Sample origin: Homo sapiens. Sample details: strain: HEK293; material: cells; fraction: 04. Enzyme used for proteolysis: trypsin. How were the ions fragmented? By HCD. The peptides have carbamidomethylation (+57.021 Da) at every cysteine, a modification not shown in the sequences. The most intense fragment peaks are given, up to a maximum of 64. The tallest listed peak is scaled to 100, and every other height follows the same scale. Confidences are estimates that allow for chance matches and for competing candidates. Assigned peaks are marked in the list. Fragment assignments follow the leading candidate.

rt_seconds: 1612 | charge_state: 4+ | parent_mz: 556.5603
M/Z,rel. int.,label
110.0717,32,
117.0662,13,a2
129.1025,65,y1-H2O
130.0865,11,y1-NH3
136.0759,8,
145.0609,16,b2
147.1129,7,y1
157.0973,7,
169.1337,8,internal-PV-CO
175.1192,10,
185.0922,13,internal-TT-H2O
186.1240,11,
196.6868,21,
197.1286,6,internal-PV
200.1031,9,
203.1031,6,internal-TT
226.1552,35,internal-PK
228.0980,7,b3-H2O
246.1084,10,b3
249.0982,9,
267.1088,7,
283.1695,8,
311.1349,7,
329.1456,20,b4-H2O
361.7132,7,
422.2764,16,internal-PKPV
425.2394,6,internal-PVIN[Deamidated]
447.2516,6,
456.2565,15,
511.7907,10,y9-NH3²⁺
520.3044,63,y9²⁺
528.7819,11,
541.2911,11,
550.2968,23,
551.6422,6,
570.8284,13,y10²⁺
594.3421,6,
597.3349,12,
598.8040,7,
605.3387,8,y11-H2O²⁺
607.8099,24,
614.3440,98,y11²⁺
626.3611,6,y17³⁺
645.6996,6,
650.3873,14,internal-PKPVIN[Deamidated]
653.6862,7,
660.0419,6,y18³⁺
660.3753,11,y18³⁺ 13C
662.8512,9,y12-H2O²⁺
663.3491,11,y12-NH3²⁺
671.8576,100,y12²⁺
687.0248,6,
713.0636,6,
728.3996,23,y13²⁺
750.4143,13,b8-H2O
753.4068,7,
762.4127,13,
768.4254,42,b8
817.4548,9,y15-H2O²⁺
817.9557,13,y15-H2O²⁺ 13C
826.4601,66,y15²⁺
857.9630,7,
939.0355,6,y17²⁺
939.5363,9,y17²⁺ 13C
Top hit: SGTTPKPVIN[Deamidated]STPGRTPLRDK
P(correct): 99%
Mass error: +4.6 ppm
Share of listed intensity explained: 71%
Bond coverage: 10 of 20
Protein match: Cell division cycle 5-like protein (CDC5L, Q99459)
Taxon: Homo sapiens
Observed mass: 2222.212 Da